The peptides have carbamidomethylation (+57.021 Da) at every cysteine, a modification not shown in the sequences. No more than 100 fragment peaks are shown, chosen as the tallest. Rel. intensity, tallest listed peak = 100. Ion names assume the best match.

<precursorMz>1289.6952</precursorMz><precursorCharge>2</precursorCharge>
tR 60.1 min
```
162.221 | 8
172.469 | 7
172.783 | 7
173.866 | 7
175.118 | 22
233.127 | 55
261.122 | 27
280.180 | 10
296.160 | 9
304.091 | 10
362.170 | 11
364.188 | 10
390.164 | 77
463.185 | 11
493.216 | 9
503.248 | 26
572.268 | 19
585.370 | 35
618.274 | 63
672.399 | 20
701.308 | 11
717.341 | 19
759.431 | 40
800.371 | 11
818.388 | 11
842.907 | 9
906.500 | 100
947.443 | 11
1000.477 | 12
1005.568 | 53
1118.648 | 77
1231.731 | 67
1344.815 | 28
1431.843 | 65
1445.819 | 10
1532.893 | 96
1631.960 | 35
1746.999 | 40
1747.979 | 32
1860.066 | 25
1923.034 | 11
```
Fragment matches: 175.118 is y1 +R; 585.370 is y5; 672.399 is y6 +S; 759.431 is y7 +S; 906.500 is y8 +F; 1005.568 is y9 +V; 1118.648 is y10 +L; 1231.731 is y11 +I; 1344.815 is y12 +L; 1431.843 is y13 +S; 1532.893 is y14 +T; 1631.960 is y15 +V; 1746.999 is y16 +D; 1860.066 is y17 +L; 572.268 is b5-H2O; 701.308 is b6-H2O; 233.127 is int PY-CO; 261.122 is int PY; 390.164 is int PYE; 503.248 is int LPYE; 618.274 is int PYELD; 717.341 is int PYELDV
Proposed peptides:
* ESLPYELDVTSLILVFSSPLSIR (prob. 99%)
Chemical formula: C119H192N26O37; Theoretical neutral mass: 2577.3942 Da; Precursor mass error: -7.1 ppm; Share of listed intensity explained: 83%; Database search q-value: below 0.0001; Protein's organism: Flavobacterium johnsoniae; Neutral mass: 2577.376 Da; Order taken from the database: E1-E6, P19-I22

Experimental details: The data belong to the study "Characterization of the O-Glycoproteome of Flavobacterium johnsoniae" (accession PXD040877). Sampled organism(s): Flavobacterium johnsoniae UW101. The sample: strain: UW101; material: soluble fraction; extract: SDS-PAGE gel bands, trypsin digest. Digested with trypsin. Instrument: Orbitrap Fusion Lumos.